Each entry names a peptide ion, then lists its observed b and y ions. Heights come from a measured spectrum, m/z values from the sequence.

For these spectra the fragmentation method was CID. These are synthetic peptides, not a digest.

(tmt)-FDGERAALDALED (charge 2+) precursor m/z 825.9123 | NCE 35
377.239[30] b1
453.238[10] b6^2
488.756[20] b7^2
492.266[190] b2
545.298[40] b8^2
549.287[10] b3
580.283[10] y11^2
602.812[999] b9^2
637.797[130] y12^2
675.320[10] y6
678.330[50] b4
694.872[180] b11^2
746.357[40] y7
759.393[460] b12^2
817.394[30] y8
834.431[10] b5
973.495[40] y9
976.505[20] b7
1089.589[10] b8
1159.559[180] y11
1204.616[20] b9
1274.586[20] y12
1275.653[30] b10
1388.737[20] b11

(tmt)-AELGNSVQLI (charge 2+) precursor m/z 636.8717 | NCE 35
245.186[222] y2
373.245[333] y3
430.250[111] b2
472.313[55] y4
543.334[111] b3
714.398[111] b5
801.430[166] b6
900.499[999] b7
1028.557[943] b8
1141.641[55] b9

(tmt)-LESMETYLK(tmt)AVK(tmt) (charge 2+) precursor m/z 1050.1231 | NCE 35
343.254[160] b1
376.276[519] y1
472.297[440] b2
475.344[270] y2
546.381[480] y3
559.329[320] b3
590.397[50] y6^2
640.921[160] y7^2
690.369[280] b4
705.442[60] y8^2
770.962[60] y9^2
777.436[759] b9^2
812.955[999] b10^2
814.478[509] y10^2
819.412[739] b5
862.489[869] b11^2
879.000[270] y11^2
903.639[969] y4
920.460[410] b6
1016.723[559] y5
1083.523[370] b7
1179.786[529] y6
1196.607[490] b8
1280.834[669] y7
1409.877[330] y8
1540.917[170] y9
1553.865[529] b9
1624.902[400] b10
1627.949[410] y10
1723.970[519] b11
1756.992[240] y11

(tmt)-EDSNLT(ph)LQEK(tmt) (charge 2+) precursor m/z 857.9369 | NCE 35
359.213[100] b1
376.276[370] y1
474.240[749] b2
505.318[190] y2
561.272[110] b3
621.321[20] y8^2
633.377[370] y3
675.315[120] b4
678.834[40] y9^2
746.461[999] y4
788.399[260] b5
927.475[50] y5
969.413[10] b6
1040.559[30] y6
1082.497[20] b7
1154.602[50] y7
1210.555[100] b8
1241.634[509] y8
1339.598[120] b9
1356.661[50] y9

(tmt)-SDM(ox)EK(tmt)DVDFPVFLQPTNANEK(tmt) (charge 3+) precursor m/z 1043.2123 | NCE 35
376.276[40] y1
432.229[60] b2
501.775[60] y7^2
505.318[30] y2
565.804[10] y8^2
590.800[150] b6^2
619.361[50] y3
640.334[20] b7^2
690.398[40] y4
695.880[10] y10^2
697.847[679] b8^2
708.307[20] b4
771.382[210] b9^2
793.941[50] y12^2
804.441[50] y5
819.908[70] b10^2
867.475[30] y13^2
869.442[260] b11^2
905.489[30] y6
942.976[200] b12^2
999.518[280] b13^2
1002.542[999] y7
1032.036[20] y16^2
1063.548[360] b14^2
1112.074[10] b15^2
1130.600[150] y8
1162.598[30] b16^2
1180.592[30] b6
1210.665[30] y17^2
1219.619[30] b17^2
1243.684[120] y9
1255.138[20] b18^2
1279.660[20] b7
1312.159[20] b19^2
1348.704[80] y19^2
1376.681[60] b20^2
1390.753[100] y10
1394.687[80] b8
1406.217[10] y20^2
1489.821[20] y11
1541.756[100] b9
1586.874[90] y12
1733.942[190] y13
1737.877[30] b11
1848.969[10] y14
1884.945[10] b12
1948.038[30] y15
1998.029[20] b13

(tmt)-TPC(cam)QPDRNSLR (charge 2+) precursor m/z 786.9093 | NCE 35
288.203[30] y2
331.218[200] b1
375.235[40] y3
428.271[10] b2
489.278[300] y4
542.774[10] b7^2
588.301[50] b3
599.795[40] b8^2
621.804[150] y10^2
643.311[40] b9^2
645.379[669] y5
699.854[320] b10^2
716.360[200] b4
760.406[80] y6
857.459[30] y7
928.440[999] b6
985.517[10] y8
1084.541[40] b7
1198.584[20] b8
1242.601[60] y10
1285.616[30] b9
1398.700[170] b10

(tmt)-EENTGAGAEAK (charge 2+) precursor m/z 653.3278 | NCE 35
218.150[246] y2
302.158[13] y7^2
347.193[39] y3
359.213[91] b1
409.704[13] y9^2
418.230[117] y4
475.251[156] y5
488.255[156] b2
546.288[130] y6
602.298[324] b3
603.310[195] y7
703.346[169] b4
704.357[143] y8
760.367[260] b5
818.400[143] y9
831.405[558] b6
888.426[402] b7
947.443[78] y10
959.463[467] b8
1088.506[999] b9
1159.543[376] b10

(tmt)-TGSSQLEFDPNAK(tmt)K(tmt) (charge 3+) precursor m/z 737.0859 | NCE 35
376.276[20] y1
402.789[10] y3^2
459.810[10] y4^2
508.337[999] y5^2
639.385[30] y7^2
690.362[20] b5
803.446[10] b6
804.571[10] y3
917.491[20] b13^2
932.489[30] b7
940.020[10] y13^2
1015.666[30] y5
1194.584[280] b9

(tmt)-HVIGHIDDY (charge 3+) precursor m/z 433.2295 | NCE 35
182.081[110] y1
233.652[20] b2^2
290.194[20] b3^2
297.108[90] y2
367.229[140] b1
387.235[140] b5^2
412.135[60] y3
416.695[20] y7^2
443.777[60] b6^2
466.298[90] b2
501.290[230] b7^2
525.219[20] y4
558.804[999] b8^2
579.382[20] b3
636.403[20] b4
719.299[60] y6
832.384[30] y7